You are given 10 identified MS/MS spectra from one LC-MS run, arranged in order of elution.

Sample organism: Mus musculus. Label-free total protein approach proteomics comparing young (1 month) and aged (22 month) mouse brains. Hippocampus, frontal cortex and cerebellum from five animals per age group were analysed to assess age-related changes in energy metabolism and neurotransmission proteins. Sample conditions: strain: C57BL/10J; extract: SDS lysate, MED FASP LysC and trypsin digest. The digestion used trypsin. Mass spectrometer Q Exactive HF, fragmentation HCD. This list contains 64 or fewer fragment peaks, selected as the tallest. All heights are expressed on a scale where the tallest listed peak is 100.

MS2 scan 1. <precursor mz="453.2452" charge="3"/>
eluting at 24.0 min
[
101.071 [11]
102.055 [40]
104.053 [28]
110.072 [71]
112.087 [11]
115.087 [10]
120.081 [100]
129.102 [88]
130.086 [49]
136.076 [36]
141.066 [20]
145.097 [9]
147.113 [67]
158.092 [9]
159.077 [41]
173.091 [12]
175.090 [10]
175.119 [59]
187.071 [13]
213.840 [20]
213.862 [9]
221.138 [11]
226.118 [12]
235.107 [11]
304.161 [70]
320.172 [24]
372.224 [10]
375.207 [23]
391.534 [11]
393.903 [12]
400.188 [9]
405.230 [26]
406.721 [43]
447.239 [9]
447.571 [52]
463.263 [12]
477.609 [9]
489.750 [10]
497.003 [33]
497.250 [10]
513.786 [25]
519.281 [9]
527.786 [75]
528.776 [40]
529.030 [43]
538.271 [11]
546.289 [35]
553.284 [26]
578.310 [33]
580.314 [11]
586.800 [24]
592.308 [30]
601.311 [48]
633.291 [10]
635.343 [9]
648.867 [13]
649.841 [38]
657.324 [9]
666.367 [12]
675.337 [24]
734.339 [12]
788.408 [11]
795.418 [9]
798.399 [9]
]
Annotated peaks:
175.119 y1
304.161 y2
546.289 y4
675.337 y5
788.408 y6
601.311 y9^2
221.138 b3^2
406.721 b6^2
463.263 b7^2
527.786 b8^2
592.308 b9^2
158.092 y1-NH3
657.324 y5-H2O
528.776 y8-NH3^2
553.284 b4-NH3
666.367 b5-NH3
795.418 b6-NH3
519.281 b8-NH3^2
447.239 p-H2O^3
447.571 p-NH3^3
101.071 imm(Q)
102.055 imm(E)
112.087 imm(R-NH3)
Suggested sequence: RQRELEIEER - near certain
Modified residues: none
Calculated monoisotopic mass: 1356.7110 Da
Precursor mass error: +2.1 ppm
Organism: Mus musculus

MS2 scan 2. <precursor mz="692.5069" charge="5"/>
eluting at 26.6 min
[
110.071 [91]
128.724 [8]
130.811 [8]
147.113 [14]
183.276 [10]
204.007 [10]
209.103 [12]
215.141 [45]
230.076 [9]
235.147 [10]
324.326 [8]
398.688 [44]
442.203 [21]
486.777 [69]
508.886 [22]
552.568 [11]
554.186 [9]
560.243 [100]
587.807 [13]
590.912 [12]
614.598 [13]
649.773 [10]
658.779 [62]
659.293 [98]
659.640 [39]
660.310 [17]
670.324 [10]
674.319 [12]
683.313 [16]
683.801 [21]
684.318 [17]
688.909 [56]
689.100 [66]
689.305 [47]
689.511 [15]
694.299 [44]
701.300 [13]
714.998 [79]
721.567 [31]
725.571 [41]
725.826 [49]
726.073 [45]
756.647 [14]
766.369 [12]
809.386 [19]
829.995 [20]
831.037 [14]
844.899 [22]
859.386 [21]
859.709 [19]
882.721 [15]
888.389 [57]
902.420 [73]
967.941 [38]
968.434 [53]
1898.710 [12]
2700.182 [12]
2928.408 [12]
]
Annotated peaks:
147.113 y1
486.777 y8^2
587.807 y10^2
809.386 y15^2
844.899 y16^2
902.420 y17^2
967.941 y18^2
714.998 y20^3
859.386 y25^3
888.389 y26^3
560.243 b5
398.688 b7^2
442.203 b8^2
658.779 b13^2
694.299 b14^2
508.886 b15^3
552.568 b16^3
590.912 b17^3
614.598 b18^3
649.773 b13-H2O^2
688.909 p-H2O^5
689.100 p-NH3^5
209.103 AH internal
110.071 imm(H)
689.305 p-NH3^5 isotope
689.511 p-NH3^5 2nd isotope
968.434 y18^2 isotope
Suggested sequence: NRSSDVHSSGSSDAHMDASGPSDSDMPSRTRPK - very likely
Modified residues: none
Calculated monoisotopic mass: 3457.4971 Da
Precursor mass error: +0.3 ppm
Organism: Mus musculus

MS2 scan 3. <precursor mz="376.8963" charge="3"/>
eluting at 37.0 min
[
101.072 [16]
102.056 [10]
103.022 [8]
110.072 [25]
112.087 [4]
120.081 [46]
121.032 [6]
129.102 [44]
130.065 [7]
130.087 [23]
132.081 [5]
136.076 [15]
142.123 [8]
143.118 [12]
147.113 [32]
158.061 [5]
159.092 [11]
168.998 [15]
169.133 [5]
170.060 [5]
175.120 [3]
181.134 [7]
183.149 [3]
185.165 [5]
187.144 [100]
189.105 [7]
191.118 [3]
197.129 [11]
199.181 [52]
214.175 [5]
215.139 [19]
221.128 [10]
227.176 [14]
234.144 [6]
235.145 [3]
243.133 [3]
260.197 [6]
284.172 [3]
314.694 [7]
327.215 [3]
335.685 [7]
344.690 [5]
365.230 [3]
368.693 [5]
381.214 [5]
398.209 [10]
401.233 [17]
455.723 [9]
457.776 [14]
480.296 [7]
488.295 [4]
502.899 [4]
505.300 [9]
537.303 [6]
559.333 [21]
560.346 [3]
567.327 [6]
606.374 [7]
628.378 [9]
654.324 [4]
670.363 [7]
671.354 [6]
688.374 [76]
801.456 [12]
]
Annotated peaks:
147.113 y1
488.295 y4
559.333 y5
688.374 y6
344.690 y6^2
801.456 y7
401.233 y7^2
457.776 y8^2
215.139 b2
129.102 y1-H2O
130.087 y1-NH3
670.363 y6-H2O
671.354 y6-NH3
335.685 y6-H2O^2
197.129 b2-H2O
187.144 a2
199.181 IL-CO internal
227.176 IL internal
243.133 IE internal
102.056 imm(E)
112.087 imm(R-NH3)
Suggested sequence: TILIEANRAK - near certain
Modified residues: none
Calculated monoisotopic mass: 1127.6663 Da
Precursor mass error: +0.7 ppm
Organism: Mus musculus

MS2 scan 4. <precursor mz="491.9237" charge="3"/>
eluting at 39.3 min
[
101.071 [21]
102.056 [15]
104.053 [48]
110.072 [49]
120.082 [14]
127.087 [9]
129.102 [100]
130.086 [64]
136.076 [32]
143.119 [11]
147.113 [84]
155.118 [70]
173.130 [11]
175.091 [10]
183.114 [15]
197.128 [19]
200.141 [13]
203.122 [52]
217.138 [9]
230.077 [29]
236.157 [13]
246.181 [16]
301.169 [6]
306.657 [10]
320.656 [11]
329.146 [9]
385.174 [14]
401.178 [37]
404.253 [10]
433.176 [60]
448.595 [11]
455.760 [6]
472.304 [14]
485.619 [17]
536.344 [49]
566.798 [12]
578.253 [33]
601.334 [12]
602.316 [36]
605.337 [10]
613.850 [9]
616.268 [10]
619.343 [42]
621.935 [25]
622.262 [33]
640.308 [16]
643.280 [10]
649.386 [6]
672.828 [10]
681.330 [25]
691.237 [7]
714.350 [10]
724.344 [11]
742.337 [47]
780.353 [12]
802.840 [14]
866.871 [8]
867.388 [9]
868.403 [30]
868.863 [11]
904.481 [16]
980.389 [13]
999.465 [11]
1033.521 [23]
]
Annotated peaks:
147.113 y1
246.181 y2
404.253 y4
619.343 y6
197.128 b2
742.337 b9
129.102 y1-H2O
130.086 y1-NH3
601.334 y6-H2O
602.316 y6-NH3
301.169 y6-H2O^2
385.174 PSAE internal
101.071 imm(Q)
102.056 imm(E)
Suggested sequence: VPSAESGGGLQSSAVK - very likely
Modified residues: none
Calculated monoisotopic mass: 1472.7471 Da
Precursor mass error: +1.5 ppm
Organism: Mus musculus

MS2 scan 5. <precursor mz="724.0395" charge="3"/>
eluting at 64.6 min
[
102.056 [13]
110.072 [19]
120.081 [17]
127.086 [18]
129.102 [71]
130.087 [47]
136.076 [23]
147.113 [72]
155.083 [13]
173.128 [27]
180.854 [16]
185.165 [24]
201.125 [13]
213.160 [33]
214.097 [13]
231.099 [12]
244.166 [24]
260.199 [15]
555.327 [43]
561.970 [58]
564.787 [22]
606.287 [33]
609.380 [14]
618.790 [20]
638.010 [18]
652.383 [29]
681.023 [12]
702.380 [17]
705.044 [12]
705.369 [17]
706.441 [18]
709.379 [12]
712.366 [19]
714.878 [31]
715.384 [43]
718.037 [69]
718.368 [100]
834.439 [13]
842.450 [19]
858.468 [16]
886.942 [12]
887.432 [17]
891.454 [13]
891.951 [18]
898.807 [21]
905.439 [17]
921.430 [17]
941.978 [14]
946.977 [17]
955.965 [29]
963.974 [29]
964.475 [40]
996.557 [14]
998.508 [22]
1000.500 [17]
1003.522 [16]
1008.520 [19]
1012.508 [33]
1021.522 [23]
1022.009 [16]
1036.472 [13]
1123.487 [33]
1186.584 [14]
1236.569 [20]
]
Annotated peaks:
147.113 y1
260.199 y2
996.557 y8
555.327 y9^2
858.468 y14^2
1008.520 y17^2
155.083 b2
905.439 b16^2
955.965 b17^2
1012.508 b18^2
129.102 y1-H2O
130.087 y1-NH3
127.086 a2
718.037 p-H2O^3
718.368 p-NH3^3
120.081 imm(F)
136.076 imm(Y)
Suggested sequence: GPGQDFRMATLYSRTQTLK - very likely
Modified residues: none
Calculated monoisotopic mass: 2169.1001 Da
Precursor mass error: -1.6 ppm
Organism: Mus musculus

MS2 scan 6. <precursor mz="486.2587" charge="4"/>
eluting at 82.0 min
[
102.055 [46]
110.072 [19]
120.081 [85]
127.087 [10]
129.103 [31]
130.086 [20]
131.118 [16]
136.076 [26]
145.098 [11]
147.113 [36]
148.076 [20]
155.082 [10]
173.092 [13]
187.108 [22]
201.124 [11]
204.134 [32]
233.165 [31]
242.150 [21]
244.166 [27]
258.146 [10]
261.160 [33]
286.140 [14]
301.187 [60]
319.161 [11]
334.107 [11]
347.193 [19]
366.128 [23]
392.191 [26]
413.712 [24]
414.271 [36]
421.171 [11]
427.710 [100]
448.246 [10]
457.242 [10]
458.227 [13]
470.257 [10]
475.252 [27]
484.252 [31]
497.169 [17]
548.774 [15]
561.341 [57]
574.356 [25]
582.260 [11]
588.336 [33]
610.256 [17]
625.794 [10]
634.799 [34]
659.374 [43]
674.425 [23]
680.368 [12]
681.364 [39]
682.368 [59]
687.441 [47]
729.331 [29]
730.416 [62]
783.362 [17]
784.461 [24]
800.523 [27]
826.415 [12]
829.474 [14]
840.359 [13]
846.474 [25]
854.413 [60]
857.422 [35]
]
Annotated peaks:
147.113 y1
244.166 y2
301.187 y3
414.271 y4
561.341 y5
674.425 y6
846.474 y8
392.191 b7^2
854.413 b8
427.710 b8^2
484.252 b9^2
548.774 b10^2
634.799 b12^2
129.103 y1-H2O
130.086 y1-NH3
475.252 b9-H2O^2
625.794 b12-H2O^2
826.415 a8
127.087 GP-CO internal
155.082 GP internal
233.165 LF-CO internal
242.150 GAL internal
261.160 LF internal
286.140 GDL internal
102.055 imm(E)
110.072 imm(H)
120.081 imm(F)
Suggested sequence: HMRVMAGALEGDLFIGPK - near certain
Modified residues: none
Calculated monoisotopic mass: 1940.9965 Da
Precursor mass error: +4.7 ppm
Organism: Mus musculus

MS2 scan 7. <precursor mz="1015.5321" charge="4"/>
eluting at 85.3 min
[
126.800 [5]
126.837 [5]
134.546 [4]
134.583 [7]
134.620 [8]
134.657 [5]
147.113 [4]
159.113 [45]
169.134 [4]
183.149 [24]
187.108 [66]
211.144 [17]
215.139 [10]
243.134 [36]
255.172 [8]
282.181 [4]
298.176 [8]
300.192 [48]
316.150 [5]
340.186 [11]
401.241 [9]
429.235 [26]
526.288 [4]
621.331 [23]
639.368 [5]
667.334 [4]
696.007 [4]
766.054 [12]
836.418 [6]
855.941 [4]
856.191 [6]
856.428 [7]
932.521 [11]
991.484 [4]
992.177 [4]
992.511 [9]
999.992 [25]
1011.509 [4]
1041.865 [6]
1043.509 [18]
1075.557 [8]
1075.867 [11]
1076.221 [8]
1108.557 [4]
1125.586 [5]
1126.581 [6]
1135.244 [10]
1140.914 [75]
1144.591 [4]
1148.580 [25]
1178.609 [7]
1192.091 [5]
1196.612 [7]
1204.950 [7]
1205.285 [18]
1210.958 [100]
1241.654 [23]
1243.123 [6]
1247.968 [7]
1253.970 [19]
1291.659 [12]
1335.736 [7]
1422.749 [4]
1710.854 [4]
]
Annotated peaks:
147.113 y1
932.521 y8
1144.591 y10
1241.654 y11
621.331 y11^2
836.418 y15^2
999.992 y18^2
1043.509 y19^2
696.007 y19^3
1148.580 y21^2
766.054 y21^3
1192.091 y22^2
1041.865 y29^3
1108.557 y31^3
1710.854 y32^2
1140.914 y32^3
1178.609 y33^3
1210.958 y34^3
1253.970 y35^3
1291.659 y36^3
187.108 b2
300.192 b3
429.235 b4
526.288 b5
639.368 b6
1126.581 y10-H2O
991.484 y18-NH3^2
282.181 b3-H2O
159.113 a2
401.241 a4
183.149 PL-CO internal
211.144 PL internal
215.139 LT internal
243.134 IE internal
298.176 PVT internal
340.186 IEP internal
Suggested sequence: SVIEPLPVTPTRDVATSPISPTENNTTPPDALTRNTEK - very likely
Modified residues: none
Calculated monoisotopic mass: 4058.0808 Da
Precursor mass error: +4.6 ppm
Organism: Mus musculus

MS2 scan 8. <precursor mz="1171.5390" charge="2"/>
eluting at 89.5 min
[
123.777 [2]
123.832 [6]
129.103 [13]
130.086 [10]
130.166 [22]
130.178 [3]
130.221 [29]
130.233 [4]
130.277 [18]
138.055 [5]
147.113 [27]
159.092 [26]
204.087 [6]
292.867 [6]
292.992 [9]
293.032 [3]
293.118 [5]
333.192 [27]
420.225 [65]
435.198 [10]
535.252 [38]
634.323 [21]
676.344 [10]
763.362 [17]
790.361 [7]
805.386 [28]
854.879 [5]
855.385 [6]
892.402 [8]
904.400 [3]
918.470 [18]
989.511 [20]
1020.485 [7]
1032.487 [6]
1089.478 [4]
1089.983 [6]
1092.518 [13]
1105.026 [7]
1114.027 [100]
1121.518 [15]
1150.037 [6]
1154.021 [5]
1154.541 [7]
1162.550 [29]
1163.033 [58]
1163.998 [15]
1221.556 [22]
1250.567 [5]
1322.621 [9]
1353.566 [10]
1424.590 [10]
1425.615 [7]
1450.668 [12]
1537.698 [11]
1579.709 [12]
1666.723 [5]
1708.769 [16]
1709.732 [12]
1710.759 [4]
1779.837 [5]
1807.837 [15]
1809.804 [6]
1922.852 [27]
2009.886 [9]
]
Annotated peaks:
147.113 y1
333.192 y2
420.225 y3
535.252 y4
634.323 y5
763.362 y6
892.402 y7
1121.518 y9
1250.567 y10
1353.566 y11
1424.590 y12
1537.698 y13
1666.723 y14
1779.837 y15
1032.487 y17^2
1114.027 y18^2
435.198 b3
676.344 b5
805.386 b6
918.470 b7
989.511 b8
1092.518 b9
1221.556 b10
1322.621 b11
1450.668 b12
1579.709 b13
790.361 b13^2
1708.769 b14
854.879 b14^2
1807.837 b15
904.400 b15^2
1922.852 b16
2009.886 b17
129.103 y1-H2O
130.086 y1-NH3
1105.026 y18-H2O^2
1089.478 b18-H2O^2
1089.983 b18-NH3^2
1162.550 p-H2O^2
1163.033 p-NH3^2
159.092 imm(W)
855.385 b14^2 isotope
Suggested sequence: DYRQLELACETQEEVDSWK - near certain
Modified residues: none
Calculated monoisotopic mass: 2341.0532 Da
Precursor mass error: +4.4 ppm
Organism: Mus musculus

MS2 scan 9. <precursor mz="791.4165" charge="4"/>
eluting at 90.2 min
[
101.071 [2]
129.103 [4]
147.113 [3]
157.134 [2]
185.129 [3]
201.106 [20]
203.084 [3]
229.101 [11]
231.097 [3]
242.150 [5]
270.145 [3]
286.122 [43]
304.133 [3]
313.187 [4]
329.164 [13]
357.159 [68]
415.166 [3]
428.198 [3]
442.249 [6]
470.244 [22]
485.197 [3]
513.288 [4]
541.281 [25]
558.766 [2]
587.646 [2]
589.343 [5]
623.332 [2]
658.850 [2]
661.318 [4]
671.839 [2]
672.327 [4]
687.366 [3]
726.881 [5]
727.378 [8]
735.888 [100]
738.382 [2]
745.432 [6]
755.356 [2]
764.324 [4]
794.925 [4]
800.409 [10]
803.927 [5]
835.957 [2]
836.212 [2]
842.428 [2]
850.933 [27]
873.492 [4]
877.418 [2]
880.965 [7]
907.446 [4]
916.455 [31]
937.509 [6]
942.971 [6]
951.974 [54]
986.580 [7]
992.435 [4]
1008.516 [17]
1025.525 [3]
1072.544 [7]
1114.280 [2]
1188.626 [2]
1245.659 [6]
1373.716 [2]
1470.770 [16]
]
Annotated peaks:
147.113 y1
661.318 y6
764.324 y7
877.418 y8
992.435 y9
842.428 b7
803.927 b15^2
880.965 b17^2
587.646 b17^3
937.509 b18^2
129.103 y1-H2O
687.366 b6-H2O
738.382 b14-H2O^2
794.925 b15-H2O^2
101.071 imm(Q)
Suggested sequence: YRQVASHVGLHSASIPGILALDLCPSDTNK - very likely
Modified residues: none
Calculated monoisotopic mass: 3161.6292 Da
Precursor mass error: +2.4 ppm
Organism: Mus musculus

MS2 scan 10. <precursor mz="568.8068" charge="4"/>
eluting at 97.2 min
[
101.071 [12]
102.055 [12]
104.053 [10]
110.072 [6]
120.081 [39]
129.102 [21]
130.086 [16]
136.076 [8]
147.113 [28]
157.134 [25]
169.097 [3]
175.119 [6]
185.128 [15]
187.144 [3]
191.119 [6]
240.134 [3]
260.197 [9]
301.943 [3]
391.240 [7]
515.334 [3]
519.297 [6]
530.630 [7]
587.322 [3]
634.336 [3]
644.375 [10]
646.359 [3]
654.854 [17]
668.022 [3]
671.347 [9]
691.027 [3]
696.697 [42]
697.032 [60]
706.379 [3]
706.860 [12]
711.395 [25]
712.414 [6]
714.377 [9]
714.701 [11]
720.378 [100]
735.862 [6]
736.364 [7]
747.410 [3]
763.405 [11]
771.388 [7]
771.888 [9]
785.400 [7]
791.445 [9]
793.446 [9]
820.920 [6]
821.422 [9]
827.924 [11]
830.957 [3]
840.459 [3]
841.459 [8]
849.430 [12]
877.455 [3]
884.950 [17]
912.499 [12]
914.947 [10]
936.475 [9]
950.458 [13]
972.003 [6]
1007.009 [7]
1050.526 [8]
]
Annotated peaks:
147.113 y1
260.197 y2
391.240 y3
519.297 y4
747.410 y6
696.697 y17^3
720.378 y18^3
185.128 b2
763.405 b13^2
827.924 b14^2
877.455 b15^2
1007.009 b17^2
129.102 y1-H2O
130.086 y1-NH3
157.134 a2
101.071 imm(Q)
102.055 imm(E)
104.053 imm(M)
697.032 y17^3 isotope
Suggested sequence: IASLERNIRDLEDEVQMLK - very likely
Modified residues: none
Calculated monoisotopic mass: 2271.1893 Da
Precursor mass error: +3.9 ppm
Organism: Mus musculus